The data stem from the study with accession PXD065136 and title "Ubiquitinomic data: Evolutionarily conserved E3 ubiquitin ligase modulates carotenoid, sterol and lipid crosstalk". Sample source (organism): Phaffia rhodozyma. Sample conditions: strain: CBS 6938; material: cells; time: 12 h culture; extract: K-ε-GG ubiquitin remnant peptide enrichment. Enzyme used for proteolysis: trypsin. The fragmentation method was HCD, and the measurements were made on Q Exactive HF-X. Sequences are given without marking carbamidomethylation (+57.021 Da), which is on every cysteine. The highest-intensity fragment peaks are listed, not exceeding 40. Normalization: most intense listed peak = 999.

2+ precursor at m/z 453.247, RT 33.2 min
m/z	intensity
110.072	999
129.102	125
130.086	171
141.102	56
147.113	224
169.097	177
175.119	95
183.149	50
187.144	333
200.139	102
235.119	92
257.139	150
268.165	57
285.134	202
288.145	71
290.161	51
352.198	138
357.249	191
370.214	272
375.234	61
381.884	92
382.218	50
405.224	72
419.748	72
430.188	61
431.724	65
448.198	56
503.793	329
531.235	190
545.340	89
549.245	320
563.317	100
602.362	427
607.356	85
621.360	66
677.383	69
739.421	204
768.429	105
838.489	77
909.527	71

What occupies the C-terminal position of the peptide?
K (lysine).

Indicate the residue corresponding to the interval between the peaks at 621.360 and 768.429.
The peaks are 147.069 apart, matching phenylalanine (F) with residue mass 147.068.

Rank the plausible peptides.
HFYTPIK
Assignment confidence: 0.99
Also possible: none close

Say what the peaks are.
110.072  H immonium
129.102  y1-H2O
130.086  y1-NH3
147.113  y1
257.139  a2
285.134  b2
357.249  y3
430.188  b3-H2O
448.198  b3
531.235  b4-H2O
549.245  b4
621.360  y5
768.429  y6

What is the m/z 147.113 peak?
The m/z 147.113 peak is y1, meaning the last residue (K), charge 1+.

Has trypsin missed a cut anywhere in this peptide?
No missed cleavages.